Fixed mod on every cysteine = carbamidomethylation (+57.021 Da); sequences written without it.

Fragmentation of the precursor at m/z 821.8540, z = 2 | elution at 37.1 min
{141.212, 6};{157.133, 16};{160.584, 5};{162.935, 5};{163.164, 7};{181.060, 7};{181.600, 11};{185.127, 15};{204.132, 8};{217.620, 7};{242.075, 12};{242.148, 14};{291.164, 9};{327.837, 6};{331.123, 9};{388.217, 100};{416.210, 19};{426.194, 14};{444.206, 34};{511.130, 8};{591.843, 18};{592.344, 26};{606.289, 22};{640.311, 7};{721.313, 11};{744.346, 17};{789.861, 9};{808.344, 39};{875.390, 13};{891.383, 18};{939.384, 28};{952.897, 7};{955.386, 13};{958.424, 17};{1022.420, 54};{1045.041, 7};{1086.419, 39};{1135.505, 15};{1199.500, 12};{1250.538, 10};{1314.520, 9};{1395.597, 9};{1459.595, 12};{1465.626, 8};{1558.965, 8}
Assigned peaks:
a2+	157.133
b2+	185.127
y2+	204.132
b3+	242.148
y3+	291.164
internal-AGSD	331.123
y4+	388.217
a5+	416.210
b5-H2O+	426.194
b5+	444.206
y6+	606.289
y7+	721.313
y8-CH4SO+	744.346
y8+	808.344
y9-CH4SO+	875.390
y9+	939.384
y10-CH4SO+	1022.420
y10+	1086.419
y11-CH4SO+	1135.505
y11+	1199.500
y12-CH4SO+	1250.538
y12+	1314.520
y15-CH4SO+	1465.626
Call: IAGSDIM[Oxidation]MSDAM[Oxidation]PSGK - 55%; or IAGSDIMM[Oxidation]SDAM[Oxidation]PSGK - 45%
Observed mass: 1641.693 Da

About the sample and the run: Digestion was done with trypsin. Data were collected with HCD fragmentation on Orbitrap Fusion Lumos.